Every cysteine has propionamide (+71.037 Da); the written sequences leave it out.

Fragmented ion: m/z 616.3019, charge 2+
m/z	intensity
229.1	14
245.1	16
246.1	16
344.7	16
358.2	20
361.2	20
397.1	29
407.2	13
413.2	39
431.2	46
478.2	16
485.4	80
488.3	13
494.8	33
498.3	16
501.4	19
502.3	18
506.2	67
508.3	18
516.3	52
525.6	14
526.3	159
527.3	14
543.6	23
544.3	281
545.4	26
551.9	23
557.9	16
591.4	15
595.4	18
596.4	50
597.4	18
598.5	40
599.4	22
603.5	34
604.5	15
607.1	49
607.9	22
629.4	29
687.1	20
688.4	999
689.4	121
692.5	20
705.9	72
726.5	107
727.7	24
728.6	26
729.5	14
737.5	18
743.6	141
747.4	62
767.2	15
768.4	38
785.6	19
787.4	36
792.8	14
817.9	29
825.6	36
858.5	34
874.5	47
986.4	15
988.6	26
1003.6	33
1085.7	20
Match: IDESVPMVDAR
Confidence in the match: 99%
Mods: none | Formula: C51H86N14O19S | Calculated monoisotopic mass: 1230.5914 Da | Error: -1.8 ppm | Backbone bonds with an ion: 4 of 10 | Neutral mass: 1230.589 Da
Matched peaks: 358.2: b3, 516.3: a5, 526.3: b5-H2O, 527.3: b5-H2O isotope, 544.3: b5, 545.4: b5 isotope, 688.4: y6, 689.4: y6 isotope, 787.4: y7, 874.5: y8, 1003.6: y9

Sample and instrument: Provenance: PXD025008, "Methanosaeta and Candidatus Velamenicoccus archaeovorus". Experimental condition: run type: fraction series; organism: Methanosaeta and Candidatus Velamenicoccus archaeovorus (enrichment culture); material: cells; medium: methanogenic medium with limonene as carbon source; extract: 10 000 S pellet (10kS cells); fraction: gel slice 04. Proteins were subjected to digestion with trypsin. Mass spectrometer: LTQ Orbitrap Velos. Fragmentation method: CID. Fragment tolerance: 0.5 m/z.